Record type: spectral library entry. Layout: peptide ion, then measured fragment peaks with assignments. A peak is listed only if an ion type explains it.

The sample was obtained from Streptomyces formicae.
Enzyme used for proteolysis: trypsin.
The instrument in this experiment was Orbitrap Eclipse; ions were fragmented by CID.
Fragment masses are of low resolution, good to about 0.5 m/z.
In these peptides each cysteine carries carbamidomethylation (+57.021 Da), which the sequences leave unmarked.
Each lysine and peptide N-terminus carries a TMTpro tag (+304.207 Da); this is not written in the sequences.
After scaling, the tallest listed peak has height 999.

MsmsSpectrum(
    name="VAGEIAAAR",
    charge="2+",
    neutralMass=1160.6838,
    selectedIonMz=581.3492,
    peak_mz=[758.42, 661.39, 404.29, 501.33, 572.33, 987.61, 916.55, 845.54, 687.33, 774.48, 376.21, 475.38, 759.39, 175.08, 229.11, 300.13, 388.29, 532.32, 917.53, 502.15, 317.24],
    y=[999, 725, 705, 636, 422, 378, 328, 256, 227, 218, 210, 199, 87, 71, 55, 53, 49, 48, 35, 35, 35],
    assignment=["y8", "b4", "b1", "y5", "precursor-18^2", "b8", "b7", "b6", "y7", "b5", "a1", "b2", "y8 isotope", "y1", "y2-17", "y3-17", "y4", "b3", "b7 isotope", "y5 isotope", "y3"]
)
Certainty: 0.99

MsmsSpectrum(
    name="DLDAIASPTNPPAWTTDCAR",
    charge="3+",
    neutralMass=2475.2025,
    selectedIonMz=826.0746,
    peak_mz=[990.53, 1174.48, 587.75, 744.33, 991.43, 1302.66, 903.50, 1303.65, 832.49, 719.41, 1077.49, 904.51, 723.29, 452.21, 1285.67, 642.86, 833.62, 1486.70],
    y=[999, 785, 698, 554, 527, 434, 320, 319, 310, 232, 200, 185, 171, 141, 136, 128, 83, 79],
    assignment=["b7", "y10", "y10^2", "y13^2", "b7 isotope", "b10", "b6", "b10 isotope", "b5", "b4", "y9", "b6 isotope", "y6", "b6^2", "b10-17", "b10-18^2", "b5 isotope", "y13"]
)
Certainty: 0.98